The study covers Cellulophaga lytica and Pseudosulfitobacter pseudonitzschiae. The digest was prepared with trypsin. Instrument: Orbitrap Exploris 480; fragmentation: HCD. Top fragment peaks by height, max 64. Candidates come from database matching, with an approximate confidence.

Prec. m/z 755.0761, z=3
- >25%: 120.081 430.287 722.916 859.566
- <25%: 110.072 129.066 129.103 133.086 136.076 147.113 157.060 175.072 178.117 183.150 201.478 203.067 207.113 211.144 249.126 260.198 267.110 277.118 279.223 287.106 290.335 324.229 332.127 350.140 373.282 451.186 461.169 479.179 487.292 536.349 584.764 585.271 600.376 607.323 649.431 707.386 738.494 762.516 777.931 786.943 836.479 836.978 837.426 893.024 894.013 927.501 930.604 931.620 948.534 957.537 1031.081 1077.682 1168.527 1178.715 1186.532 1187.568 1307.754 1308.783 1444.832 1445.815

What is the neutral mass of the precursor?
The value is 2262.206 Da, the product of (m/z − 1.00728) and 3.

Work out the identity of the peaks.
147.11 → y1
260.20 → y2
373.28 → y3
536.35 → y4
649.43 → y5
762.52 → y6
859.57 → y7
430.29 → y7 2+
930.60 → y8
1077.68 → y9
1178.72 → y10
1307.75 → y11
1444.83 → y12
722.92 → y12 2+
786.94 → y13 2+
836.48 → y14 2+
893.02 → y15 2+
957.54 → y16 2+
1031.08 → y17 2+
203.07 → b2
350.14 → b3
479.18 → b4
1186.53 → b10
129.10 → y1-H2O
777.93 → y13-H2O 2+
948.53 → y16-H2O 2+
332.13 → b3-H2O
461.17 → b4-H2O
1168.53 → b10-H2O
584.76 → b10-H2O 2+
175.07 → a2
451.19 → a4
183.15 → internal-PI-CO
211.14 → internal-PI
249.13 → internal-TF
267.11 → internal-HE
277.12 → internal-FE
324.23 → internal-PIL
487.29 → internal-PILY
600.38 → internal-PILYL
110.07 → immonium H
120.08 → immonium F
136.08 → immonium Y
836.98 → y14 2+ 13C

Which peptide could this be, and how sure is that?
N[Deamidated]SFEIVQHETFAPILYLLK
Match confidence: high

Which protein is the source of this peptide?
aldehyde dehydrogenase (NAD(+)) (Celly_1128, F0RFK8, Cellulophaga lytica), residues 395 to 413.